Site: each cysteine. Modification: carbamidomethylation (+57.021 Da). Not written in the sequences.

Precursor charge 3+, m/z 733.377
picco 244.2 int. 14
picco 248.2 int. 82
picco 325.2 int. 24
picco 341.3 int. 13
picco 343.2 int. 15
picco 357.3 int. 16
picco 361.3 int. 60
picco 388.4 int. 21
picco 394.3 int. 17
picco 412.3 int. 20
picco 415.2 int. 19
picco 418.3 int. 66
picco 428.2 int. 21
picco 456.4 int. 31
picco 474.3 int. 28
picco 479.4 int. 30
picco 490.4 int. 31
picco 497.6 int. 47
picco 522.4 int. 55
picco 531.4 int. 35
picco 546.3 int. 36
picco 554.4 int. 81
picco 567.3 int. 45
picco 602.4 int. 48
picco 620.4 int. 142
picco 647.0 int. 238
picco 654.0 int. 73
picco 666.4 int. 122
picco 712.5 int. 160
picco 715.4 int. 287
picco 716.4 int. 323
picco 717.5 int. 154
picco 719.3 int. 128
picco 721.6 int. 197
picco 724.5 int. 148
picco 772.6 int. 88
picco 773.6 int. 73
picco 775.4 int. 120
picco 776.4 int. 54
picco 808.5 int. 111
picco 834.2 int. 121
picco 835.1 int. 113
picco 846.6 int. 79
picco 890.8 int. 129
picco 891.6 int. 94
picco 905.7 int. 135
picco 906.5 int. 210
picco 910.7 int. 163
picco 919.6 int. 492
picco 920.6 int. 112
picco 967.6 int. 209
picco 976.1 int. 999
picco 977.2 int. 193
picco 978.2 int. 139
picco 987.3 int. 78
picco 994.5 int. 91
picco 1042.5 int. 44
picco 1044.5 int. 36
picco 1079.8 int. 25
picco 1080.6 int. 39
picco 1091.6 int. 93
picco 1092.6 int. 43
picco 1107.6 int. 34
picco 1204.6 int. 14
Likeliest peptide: HTDNVIQWLNAMDEIGLPK[+4.0251], probability 99%
Chemical formula: C97H148[2H]4N26O30S | Monoisotopic mass: 2197.1139 Da | Share of listed intensity explained: 50% | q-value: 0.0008 | Taxon: Homo sapiens | Residues the ladder does not order: H1-V5, I6-Q7, N10-A11, D13-E14, P18-K19
Fragment ions: y2 (248.2), y3 (361.3), y7^2 (388.4), y4 (418.3), y5 (531.4), y10^2 (546.3), b9^2 (554.4), b5 (567.3), b11^2 (647.0), b12^2 (712.5), y7 (775.4), y7 iso1 (776.4), b7 (808.5), b14^2 (834.2), b15^2 (890.8), y8 (906.5), b16-H2O^2 (910.7), b16^2 (919.6), b17^2 (976.1), b8 (994.5), y10 (1091.6), y10 iso1 (1092.6), b9 (1107.6)

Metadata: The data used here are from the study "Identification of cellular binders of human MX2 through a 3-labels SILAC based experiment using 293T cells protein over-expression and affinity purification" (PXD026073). This one is from Homo sapiens. Sample details: strain: 293T; material: cell lysate; extract: streptavidin affinity purification. Proteins were proteolysed with trypsin. Which instrument? LTQ Orbitrap Velos. The fragment scans are low resolution (about ±0.5 m/z).